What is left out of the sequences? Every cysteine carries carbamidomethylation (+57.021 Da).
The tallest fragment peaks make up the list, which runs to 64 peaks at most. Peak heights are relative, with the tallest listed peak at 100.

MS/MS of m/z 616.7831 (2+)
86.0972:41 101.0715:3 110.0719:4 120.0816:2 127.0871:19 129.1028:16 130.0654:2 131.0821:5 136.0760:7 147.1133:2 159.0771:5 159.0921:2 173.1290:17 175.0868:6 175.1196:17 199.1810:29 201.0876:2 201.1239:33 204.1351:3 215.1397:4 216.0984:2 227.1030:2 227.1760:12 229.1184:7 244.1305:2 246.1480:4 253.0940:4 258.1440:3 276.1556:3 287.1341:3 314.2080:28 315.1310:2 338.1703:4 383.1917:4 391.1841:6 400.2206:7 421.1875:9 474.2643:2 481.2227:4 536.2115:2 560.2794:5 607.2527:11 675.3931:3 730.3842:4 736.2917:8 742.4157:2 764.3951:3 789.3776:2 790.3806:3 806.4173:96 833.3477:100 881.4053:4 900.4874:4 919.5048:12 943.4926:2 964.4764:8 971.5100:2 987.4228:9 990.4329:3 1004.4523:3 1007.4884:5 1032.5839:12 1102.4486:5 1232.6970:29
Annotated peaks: y_1+ +R = 175.12, y_3+ +MD = 421.19, y_4+ +D = 536.21, y_5+ +A = 607.25, y_6+ +E = 736.29, y_7+ +P = 833.35, y_8+ +K[Carbamyl] = 1004.45, b_2+ +ID = 229.12, b_3+ +K[Carbamyl] = 400.22, y_8-NH3+ = 987.42, y_9-NH3+ = 1102.45, b_3-NH3+ = 383.19, a_2+ = 201.12, imm L/I = 86.10
Call: IDK[Carbamyl]PEADMDR
Confidence: 0.90
Formula: C49H81N15O20S | Monoisotopic mass: 1231.5503 Da | Mass error: +1.1 ppm | Explained intensity: 39% | Cleavages seen: 7 of 9 | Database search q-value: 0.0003 | Protein match: Translation initiation factor IF-2 (infB, Q9ZF25) | Residues: 507-516 | Organism: Enterobacter cloacae | Precursor neutral mass: 1231.552 Da

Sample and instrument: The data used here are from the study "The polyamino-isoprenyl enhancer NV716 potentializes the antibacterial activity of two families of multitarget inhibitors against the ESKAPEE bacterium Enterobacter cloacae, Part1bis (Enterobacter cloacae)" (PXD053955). The sample originates from Enterobacter cloacae. Sample conditions: strain: ATCC 23355; material: cell lysate; extract: streptavidin enrichment of click-labelled proteins. The digestion used trypsin. Analysis was carried out on Q Exactive Plus. Processing: isotope clusters collapsed and converted to charge 1; other peaks left as measured.